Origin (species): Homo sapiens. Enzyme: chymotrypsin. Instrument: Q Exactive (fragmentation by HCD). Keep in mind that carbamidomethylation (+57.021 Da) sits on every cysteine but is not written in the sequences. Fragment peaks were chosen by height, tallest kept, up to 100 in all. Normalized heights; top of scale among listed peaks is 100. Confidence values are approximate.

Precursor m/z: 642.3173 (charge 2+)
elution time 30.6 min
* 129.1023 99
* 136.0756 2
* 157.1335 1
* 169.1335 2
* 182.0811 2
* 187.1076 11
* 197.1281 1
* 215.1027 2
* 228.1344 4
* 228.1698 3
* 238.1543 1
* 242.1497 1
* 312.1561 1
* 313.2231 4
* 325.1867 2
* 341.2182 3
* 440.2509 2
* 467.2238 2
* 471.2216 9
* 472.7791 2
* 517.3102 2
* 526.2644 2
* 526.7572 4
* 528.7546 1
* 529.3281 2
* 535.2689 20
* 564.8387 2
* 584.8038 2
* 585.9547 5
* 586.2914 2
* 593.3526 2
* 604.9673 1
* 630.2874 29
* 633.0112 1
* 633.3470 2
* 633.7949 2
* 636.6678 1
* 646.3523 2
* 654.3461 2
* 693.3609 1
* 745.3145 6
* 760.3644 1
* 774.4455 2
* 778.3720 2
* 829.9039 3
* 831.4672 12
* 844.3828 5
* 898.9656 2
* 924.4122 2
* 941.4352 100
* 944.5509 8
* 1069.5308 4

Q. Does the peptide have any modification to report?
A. No, none.

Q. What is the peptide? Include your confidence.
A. DVKPVDYREY
Assignment confidence: 99%

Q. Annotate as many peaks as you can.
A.
136.08: imm(Y)
169.13: internal-PV-CO
182.08: y1
187.11: a2
197.13: internal-PV
215.10: b2
228.17: internal-VK
312.16: internal-PVD
325.19: b3-H2O
440.25: b4
467.22: y3
471.22: y7^2
526.26: y8-H2O^2
526.76: y8-NH3^2
535.27: y8^2
584.80: y9^2
630.29: y4
654.35: b6
745.31: y5
760.36: internal-PVDYRE
844.38: y6
924.41: y7-NH3
941.44: y7
1069.53: y8

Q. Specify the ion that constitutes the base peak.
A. mz=941.4352; ion=y7; description=the last 7 residues (PVDYREY), charge 1+

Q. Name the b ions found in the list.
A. b2, b4 and b6.